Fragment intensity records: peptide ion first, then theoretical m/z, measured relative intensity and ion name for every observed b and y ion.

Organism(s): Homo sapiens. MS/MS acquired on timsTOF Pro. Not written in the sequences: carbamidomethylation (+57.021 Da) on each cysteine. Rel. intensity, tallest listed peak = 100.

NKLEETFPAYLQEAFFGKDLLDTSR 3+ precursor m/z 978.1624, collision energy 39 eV
356.23 54 b3
485.27 65 b4
704.39 18 y6
749.88 71 y13 2+
813.91 72 y14 2+
817.91 32 b14 2+
819.42 100 y7
862.43 27 b7
891.44 92 b15 2+
1030.52 50 b9
1036.03 48 y18 2+
1151.61 36 y10
1160.09 40 y20 2+
1498.75 52 y13

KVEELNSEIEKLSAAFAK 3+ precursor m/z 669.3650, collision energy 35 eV
539.32 91 y10 2+
594.32 44 y6
707.41 97 y7
713.38 100 b6
939.50 77 y17 2+
964.55 66 y9
1042.54 85 b9
1171.58 74 b10

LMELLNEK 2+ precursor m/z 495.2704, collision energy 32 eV
276.16 81 y2
374.17 92 b3
390.20 100 y3
503.28 18 y4
714.39 73 b6
745.41 84 y6

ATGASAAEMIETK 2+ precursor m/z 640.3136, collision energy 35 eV
301.15 73 b4
377.20 90 y3
459.22 52 b6
490.29 84 y4
621.33 52 y5
750.37 59 y6
821.41 67 y7
892.44 33 y8
979.48 100 y9
1050.51 72 y10
1107.54 71 y11

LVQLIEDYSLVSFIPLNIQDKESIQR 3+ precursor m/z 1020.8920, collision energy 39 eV
341.22 63 b3
454.30 67 b4
567.39 56 b5
672.37 64 y11 2+
696.43 34 b6
720.89 100 y12 2+
760.43 33 y6
777.44 74 y13 2+
811.46 8 b7
894.49 73 y15 2+
944.02 53 y16 2+
1000.56 74 y17 2+
1044.08 46 y18 2+
1125.61 73 y19 2+
1183.12 69 y20 2+
1247.64 69 y21 2+
1273.70 34 b11
1304.19 74 y22 2+
1360.74 42 b12

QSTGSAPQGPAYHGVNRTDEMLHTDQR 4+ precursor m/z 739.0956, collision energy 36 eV
303.18 68 y2
461.20 78 b5
515.24 69 y8 2+
656.31 100 y5
769.40 62 y6
814.37 9 b9
836.40 71 y14 2+
904.93 65 y15 2+
905.43 78 b18 2+
986.46 75 y16 2+
1070.50 17 y18 2+
1099.01 91 y19 2+
1163.04 71 y20 2+
1211.57 87 y21 2+

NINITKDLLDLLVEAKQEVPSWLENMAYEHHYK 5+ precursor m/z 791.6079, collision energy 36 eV
310.18 100 y2
342.18 67 b3
447.24 7 y3
455.26 95 b4
556.31 75 b5
570.82 60 b10 2+
584.29 19 y4
596.76 71 y9 2+
627.36 76 b11 2+
683.90 94 b12 2+
713.34 40 y5
799.43 40 b7
810.87 58 y12 2+
854.38 54 y13 2+
876.40 47 y6
902.91 88 y14 2+
912.51 8 b8
947.44 78 y7
1016.96 91 y16 2+
1025.60 33 b9
1026.07 48 b18 2+
1075.61 87 b19 2+
1078.48 26 y8
1080.99 33 y17 2+
1140.63 24 b10
1192.52 71 y9
1321.56 22 y10

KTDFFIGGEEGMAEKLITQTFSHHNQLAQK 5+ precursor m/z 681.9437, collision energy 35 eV
492.25 62 b4
639.31 53 b5
701.39 21 y6
719.86 23 y12 2+
752.40 62 b6
826.93 35 y14 2+
838.45 47 y7
877.43 100 b16 2+
883.47 31 y15 2+
947.52 36 y16 2+
975.51 44 y8
995.48 25 b9
1062.54 20 y9
1181.55 16 b11
1209.61 26 y10
1310.66 39 y11

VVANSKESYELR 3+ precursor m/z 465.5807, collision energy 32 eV
462.74 100 y7 2+
563.28 69 y9 2+
667.34 72 y5
796.38 76 y6
924.48 30 y7
1011.51 39 y8

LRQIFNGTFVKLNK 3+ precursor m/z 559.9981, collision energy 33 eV
270.19 100 b2
398.25 97 b3
465.76 30 b8 2+
502.33 67 y4
511.34 64 b4
601.40 31 y5
658.40 64 b5
748.47 48 y6
772.45 65 b6
829.47 63 b7
930.52 54 b8

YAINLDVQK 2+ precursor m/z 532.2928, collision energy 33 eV
235.11 100 b2
374.24 52 y3
602.35 32 y5
716.39 71 y6
829.48 59 y7
900.51 20 y8